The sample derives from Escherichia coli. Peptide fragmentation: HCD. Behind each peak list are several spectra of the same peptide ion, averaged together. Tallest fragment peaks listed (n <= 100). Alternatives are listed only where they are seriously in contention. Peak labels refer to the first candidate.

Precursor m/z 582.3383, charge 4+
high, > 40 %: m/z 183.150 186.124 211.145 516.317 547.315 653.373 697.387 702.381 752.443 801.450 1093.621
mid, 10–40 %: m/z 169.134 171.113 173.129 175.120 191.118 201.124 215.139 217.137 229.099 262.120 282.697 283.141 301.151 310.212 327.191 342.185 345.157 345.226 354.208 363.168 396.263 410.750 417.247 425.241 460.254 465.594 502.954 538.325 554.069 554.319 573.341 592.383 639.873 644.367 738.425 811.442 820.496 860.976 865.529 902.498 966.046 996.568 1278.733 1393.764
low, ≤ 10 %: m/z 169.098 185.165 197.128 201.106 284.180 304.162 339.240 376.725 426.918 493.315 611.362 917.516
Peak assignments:
175.12	y1
304.16	y2
417.25	y3
516.32	y4
653.37	y5
327.19	y5^2
752.44	y6
376.73	y6^2
865.53	y7
996.57	y8
1093.62	y9
547.32	y9^2
611.36	y10^2
1278.73	y11
639.87	y11^2
426.92	y11^3
1393.76	y12
697.39	y12^2
502.95	y13^3
811.44	y14^2
860.98	y15^2
917.52	y16^2
966.05	y17^2
644.37	y17^3
738.43	y20^3
554.07	y20^4
211.15	b2
396.26	b4
493.32	b5
820.50	b8
410.75	b8^2
183.15	a2
186.12	int(GK)
201.11	int(PM-CO)
229.10	int(PM)
301.15	int(N(+0.98)GK)
310.21	int(PLV)
339.24	int(KPL)
342.19	int(PMI)
425.24	int(PLVD)
538.33	int(PLVDI)
592.38	int(PGKPLV)
554.32	y20^4 M+1
Candidate: LPGKPLVDIN(+0.98)GKPMIVHVLER
How sure: confident
Could also be: nothing close
Modified residues: deamidation on N10 | Molecular formula: C106H180N28O28S | Intensity explained: 68% | Backbone bonds with an ion: 19 of 20 | Protein: 3-deoxy-manno-octulosonate cytidylyltransferase (kdsB, P04951) | Location: 16-36 | Order not shown by the fragments: G3-K4